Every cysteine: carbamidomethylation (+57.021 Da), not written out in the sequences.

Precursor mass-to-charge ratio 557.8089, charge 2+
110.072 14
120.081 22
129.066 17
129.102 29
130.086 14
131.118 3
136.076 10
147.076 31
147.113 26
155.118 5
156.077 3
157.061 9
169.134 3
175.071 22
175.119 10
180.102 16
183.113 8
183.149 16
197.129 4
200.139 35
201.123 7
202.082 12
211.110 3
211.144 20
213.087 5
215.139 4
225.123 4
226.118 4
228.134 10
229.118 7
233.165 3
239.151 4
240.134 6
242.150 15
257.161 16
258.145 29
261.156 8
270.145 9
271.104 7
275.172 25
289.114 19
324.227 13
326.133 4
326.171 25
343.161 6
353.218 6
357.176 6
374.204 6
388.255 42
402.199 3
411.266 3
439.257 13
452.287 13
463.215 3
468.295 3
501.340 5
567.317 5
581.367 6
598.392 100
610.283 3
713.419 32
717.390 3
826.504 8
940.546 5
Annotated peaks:
y1 147.113
y2 275.172
y3 388.255
y4 501.340
y5 598.392
y6 713.419
y7 826.504
y8 940.546
b2 175.071
b3 289.114
b4 402.199
y1-H2O 129.102
y1-NH3 130.086
y2-H2O 257.161
y2-NH3 258.145
y5-NH3 581.367
b2-H2O 157.061
b3-H2O 271.104
a2 147.076
a4 374.204
int(PI-CO) 183.149
int(NI-CO) 200.139
int(ID-CO) 201.123
int(SN) 202.082
int(PI) 211.144
int(DP) 213.087
int(NI) 228.134
int(ID) 229.118
int(LQ) 242.150
int(PIL) 324.227
int(IDP) 326.171
int(NID) 343.161
int(IDPI) 439.257
int(PILQ) 452.287
Proposed sequence: SSNIDPILQK
Estimated confidence: 0.99
Modified residues: none
Chemical formula: C48H83N13O17
Calculated monoisotopic mass: 1113.6030 Da
Cleavages seen: 8 of 9
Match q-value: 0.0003
Residues whose order the peaks leave open: none

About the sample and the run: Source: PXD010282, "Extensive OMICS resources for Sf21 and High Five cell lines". Species listed for the study: Spodoptera frugiperda and Trichoplusia ni. Experimental condition: strain: Sf21; material: cells; extract: tryptic peptides, high pH reversed-phase prefractionated; method: MaxQuant Andromeda peak list, HCD FTMS. Digestion of the proteins employed trypsin. Fragment m/z values are singly charged equivalents where a charge could be assigned, and as recorded otherwise.